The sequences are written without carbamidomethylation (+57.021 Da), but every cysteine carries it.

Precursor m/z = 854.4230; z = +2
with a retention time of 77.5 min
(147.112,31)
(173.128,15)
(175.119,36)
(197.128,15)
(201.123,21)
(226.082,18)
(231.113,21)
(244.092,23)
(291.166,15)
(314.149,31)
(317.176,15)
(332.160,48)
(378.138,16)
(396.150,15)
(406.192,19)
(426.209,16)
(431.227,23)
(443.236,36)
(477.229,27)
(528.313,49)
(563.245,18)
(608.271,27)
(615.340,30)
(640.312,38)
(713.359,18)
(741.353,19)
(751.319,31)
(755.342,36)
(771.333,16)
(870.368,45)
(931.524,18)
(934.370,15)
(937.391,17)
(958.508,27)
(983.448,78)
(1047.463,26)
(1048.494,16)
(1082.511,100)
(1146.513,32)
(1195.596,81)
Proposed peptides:
  FTTVIVLDDNM[Oxidation]PGNR: 90%
Modified residues: oxidation on M11
Elemental formula: C73H118N20O25S
Theoretical neutral mass: 1706.8298 Da
Source protein: PLAT domain-containing protein (g.19233, A0A1B6GEY0)
Residues: 1231-1245
Order taken from the database: F1-I5, V6-L7, D8-M11, P12-N14
Peak labels:
y1+	175.119
b2-H2O+	231.113
b3-H2O+	332.160
y4-NH3+	426.209
b4-H2O+	431.227
y4+	443.236
y6-CH4SO+	640.312
y7-CH4SO+	755.342
y8-CH4SO+	870.368
y8+	934.370
y9-CH4SO+	983.448
y10+	1146.513

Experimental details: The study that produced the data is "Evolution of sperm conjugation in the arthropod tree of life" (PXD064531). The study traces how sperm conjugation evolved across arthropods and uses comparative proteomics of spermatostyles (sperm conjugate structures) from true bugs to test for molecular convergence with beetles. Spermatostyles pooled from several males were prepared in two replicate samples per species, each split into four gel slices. Sample conditions: organism: Cuerna striata; material: spermatostyles (pooled from several males); extract: SDS-PAGE gel slice, in-gel tryptic digest; fraction: gel slice 2. Digested with trypsin. The data come from Orbitrap Fusion Lumos.